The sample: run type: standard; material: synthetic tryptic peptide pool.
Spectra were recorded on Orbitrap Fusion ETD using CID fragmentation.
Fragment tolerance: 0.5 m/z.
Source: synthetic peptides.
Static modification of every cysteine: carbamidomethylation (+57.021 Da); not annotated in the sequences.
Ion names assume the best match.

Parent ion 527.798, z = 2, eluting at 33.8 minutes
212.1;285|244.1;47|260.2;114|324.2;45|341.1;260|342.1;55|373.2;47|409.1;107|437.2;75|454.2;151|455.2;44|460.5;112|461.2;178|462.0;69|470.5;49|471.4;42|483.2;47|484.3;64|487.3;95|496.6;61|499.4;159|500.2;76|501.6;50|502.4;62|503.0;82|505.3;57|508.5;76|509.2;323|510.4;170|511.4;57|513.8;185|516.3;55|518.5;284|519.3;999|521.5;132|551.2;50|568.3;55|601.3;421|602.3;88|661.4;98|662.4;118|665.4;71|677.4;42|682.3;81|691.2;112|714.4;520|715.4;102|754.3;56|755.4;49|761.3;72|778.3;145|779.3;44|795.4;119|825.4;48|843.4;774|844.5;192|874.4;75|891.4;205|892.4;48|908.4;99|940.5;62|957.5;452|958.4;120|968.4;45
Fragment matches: 212.1 = b2 | 260.2 = y2 | 324.2 = b3-NH3 | 341.1 = b3 | 373.2 = y3 | 437.2 = b4-NH3 | 454.2 = b4 | 455.2 = b4 13C | 487.3 = y4 | 551.2 = b5-NH3 | 568.3 = b5 | 601.3 = y5 | 602.3 = y5 13C | 682.3 = b6 | 714.4 = y6 | 715.4 = y6 13C | 778.3 = b7-NH3 | 779.3 = b7-NH3 13C | 795.4 = b7 | 825.4 = y7-H2O | 843.4 = y7 | 844.5 = y7 13C | 891.4 = b8-NH3 | 892.4 = b8-NH3 13C | 908.4 = b8 | 940.5 = y8-NH3 | 957.5 = y8 | 958.4 = y8 13C
Peptide call: PNELNNLIK
Assignment confidence: firm, 99%
Molecular formula: C46H79N13O15
Calculated mass: 1053.5819 Da
Backbone bonds with an ion: 8 of 8